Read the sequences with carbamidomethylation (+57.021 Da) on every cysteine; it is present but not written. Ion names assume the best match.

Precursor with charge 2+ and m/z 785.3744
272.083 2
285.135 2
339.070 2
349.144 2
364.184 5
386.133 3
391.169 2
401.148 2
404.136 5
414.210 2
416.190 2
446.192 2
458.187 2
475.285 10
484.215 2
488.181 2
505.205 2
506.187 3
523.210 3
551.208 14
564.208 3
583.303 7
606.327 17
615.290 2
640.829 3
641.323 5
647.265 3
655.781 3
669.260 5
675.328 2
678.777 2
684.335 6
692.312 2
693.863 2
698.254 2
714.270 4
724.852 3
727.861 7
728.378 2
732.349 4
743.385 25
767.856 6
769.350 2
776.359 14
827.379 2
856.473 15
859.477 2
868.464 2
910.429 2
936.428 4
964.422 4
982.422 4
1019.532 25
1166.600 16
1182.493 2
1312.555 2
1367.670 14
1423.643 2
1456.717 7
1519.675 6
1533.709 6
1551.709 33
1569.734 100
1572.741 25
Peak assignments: b3-H2O = 272.083, b4-H2O = 386.133, b4 = 404.136, internal YLH = 414.210, y4 = 475.285, a5 = 523.210, b5 = 551.208, y5 = 606.327, y10++ = 640.829, b11-NH3++ = 647.265, b11++ = 655.781, y11-H2O++ = 675.328, y11++ = 684.335, b6 = 714.270, y12++ = 727.861, y6 = 743.385, parent-H2O++ = 776.359, y7 = 856.473, b8 = 964.422, y8 = 1019.532, y9 = 1166.600, b10 = 1182.493, y11 = 1367.670, b12 = 1423.643, parent = 1569.734
Likeliest peptide: DSSNFYLHMSQLK (99%)
PTMs: none
Explained intensity: 63%
Bond coverage: 12 of 12
Precursor neutral mass: 1568.734 Da
Residues the ladder does not order: none

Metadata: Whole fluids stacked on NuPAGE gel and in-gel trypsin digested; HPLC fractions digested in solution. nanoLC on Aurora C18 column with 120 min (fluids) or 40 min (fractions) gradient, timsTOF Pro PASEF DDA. Peptides were produced with trypsin as the protease. The mass spectrometer used for acquisition was timsTOF Pro.